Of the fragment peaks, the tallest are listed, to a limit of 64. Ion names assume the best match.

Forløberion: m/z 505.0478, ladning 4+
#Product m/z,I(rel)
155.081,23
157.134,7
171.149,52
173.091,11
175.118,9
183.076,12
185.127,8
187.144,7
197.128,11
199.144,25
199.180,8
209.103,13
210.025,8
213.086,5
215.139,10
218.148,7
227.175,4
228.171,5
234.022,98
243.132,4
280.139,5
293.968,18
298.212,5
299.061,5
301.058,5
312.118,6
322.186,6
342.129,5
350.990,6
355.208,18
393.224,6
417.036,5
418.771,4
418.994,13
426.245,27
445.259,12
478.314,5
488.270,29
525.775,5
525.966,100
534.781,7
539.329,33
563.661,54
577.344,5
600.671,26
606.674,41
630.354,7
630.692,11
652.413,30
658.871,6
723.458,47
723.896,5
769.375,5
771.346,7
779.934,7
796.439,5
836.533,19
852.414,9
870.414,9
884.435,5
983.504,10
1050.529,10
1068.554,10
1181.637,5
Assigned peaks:
218.15,y(2) +AK
355.21,y(3) +H
426.25,y(4) +A
539.33,y(5) +L
652.41,y(6) +L
836.53,y(8) +IA
418.77,y(8)^2
796.44,y(15)^2
199.14,b(2) +VV
298.21,b(3) +V
1068.55,b(10)
534.78,b(10)^2
1181.64,b(11) +L
525.78,b(10)-18^2
171.15,a(2)
280.14,AHA internal
322.19,LAH internal
342.13,PDE internal
393.22,LAHA internal
Candidate: VVVKAPDEETLIALLAHAK
Reliability: almost certain, 99%
Monoisotopic mass: 2016.1619 Da; Explained intensity: 28%; Precursor neutral mass: 2016.162 Da

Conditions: The study covers Homo sapiens and Mus musculus. Cleavage enzyme: trypsin. Source instrument: Q Exactive.